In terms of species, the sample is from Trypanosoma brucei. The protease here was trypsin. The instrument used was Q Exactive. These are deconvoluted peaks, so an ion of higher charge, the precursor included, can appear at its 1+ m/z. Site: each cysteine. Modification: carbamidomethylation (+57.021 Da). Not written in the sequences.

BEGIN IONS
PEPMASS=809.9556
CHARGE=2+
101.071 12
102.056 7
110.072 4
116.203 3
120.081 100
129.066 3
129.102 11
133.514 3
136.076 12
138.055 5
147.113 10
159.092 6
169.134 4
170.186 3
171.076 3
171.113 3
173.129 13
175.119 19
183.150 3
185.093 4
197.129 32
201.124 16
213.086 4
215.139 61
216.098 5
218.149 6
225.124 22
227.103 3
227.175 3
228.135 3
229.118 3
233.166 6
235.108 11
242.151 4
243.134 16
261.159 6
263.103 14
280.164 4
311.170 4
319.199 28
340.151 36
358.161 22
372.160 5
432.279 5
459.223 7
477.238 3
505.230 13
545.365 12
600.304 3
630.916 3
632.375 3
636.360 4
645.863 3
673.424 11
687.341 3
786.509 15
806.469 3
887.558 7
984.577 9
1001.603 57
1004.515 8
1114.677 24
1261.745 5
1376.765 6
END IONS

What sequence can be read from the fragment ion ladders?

The precursor has m/z 809.9556 and charge 2+, which gives a neutral mass of 1617.897 Da.

y ladder as read from the C-terminus, with water plus a proton (19.018) as the base:
y1 147.113: +128.095 = K
y2 218.149: +71.036 = A
y3 319.199: +101.050 = T
y4 432.279: +113.080 = L/I
y5 545.365: +113.086 = L/I
y6 673.424: +128.059 = Q
y7 786.509: +113.085 = L/I
y8 887.558: +101.049 = T
y9 1001.603: +114.045 = N
y10 1114.677: +113.074 = L/I
y11 1261.745: +147.068 = F
y12 1376.765: +115.020 = D
What remains between the final y ion and the whole peptide (MH+)? 242.14 = maybe E + L/I, or K + N; order not shown

b ions, from the N-terminus, starting at a proton (1.007):
b2 243.134: +242.127 = maybe E + L/I, or K + N; order not shown
b3 358.161: +115.027 = D
b4 505.230: +147.069 = F

The steps fix [242.127 Da]DFLNTLQLLTAK, where a mass stands for residues that they leave open. Any L could be I.

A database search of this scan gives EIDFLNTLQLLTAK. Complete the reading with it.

EI weighs 242.127, for the gap of 242.127.
Total: 1617.898 Da calculated, 1617.897 Da from the precursor.

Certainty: near certain
Peak annotations: 147.113 y1, 218.149 y2, 319.199 y3, 432.279 y4, 545.365 y5, 673.424 y6, 786.509 y7, 887.558 y8, 1001.603 y9, 1114.677 y10, 1261.745 y11, 1376.765 y12, 243.134 b2, 358.161 b3, 505.230 b4, 129.102 y1-H2O, 201.124 y2-NH3, 984.577 y9-NH3, 225.124 b2-H2O, 340.151 b3-H2O, 600.304 b5-H2O, 102.056 a1, 215.139 a2, 477.238 a4, 216.098 int(NT), 227.175 int(LL), 228.135 int(LN), 229.118 int(ID), 233.166 int(FL-CO), 235.108 int(DF-CO), 242.151 int(LQ), 261.159 int(FL), 263.103 int(DF), 101.071 imm. Q, 120.081 imm. F